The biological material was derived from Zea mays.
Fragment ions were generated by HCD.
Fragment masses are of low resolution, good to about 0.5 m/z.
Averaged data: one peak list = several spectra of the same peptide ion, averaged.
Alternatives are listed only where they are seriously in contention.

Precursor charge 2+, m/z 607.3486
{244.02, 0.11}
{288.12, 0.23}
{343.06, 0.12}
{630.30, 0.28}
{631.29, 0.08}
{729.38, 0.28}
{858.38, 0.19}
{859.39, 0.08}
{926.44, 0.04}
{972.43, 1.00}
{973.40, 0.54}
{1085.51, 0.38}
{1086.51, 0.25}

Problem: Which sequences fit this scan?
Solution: KINEVVNEIR
Certainty: firm
Also possible: none close

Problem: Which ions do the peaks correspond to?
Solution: 972.43 -> y8, 973.40 -> y8 isotope, 1085.51 -> y9, 630.30 -> y5, 729.38 -> y6, 1086.51 -> y9 isotope, 288.12 -> y2, 858.38 -> y7, 631.29 -> y5 isotope, 859.39 -> y7 isotope, 926.44 -> b8

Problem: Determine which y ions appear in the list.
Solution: y2, y5, y6, y7, y8 and y9.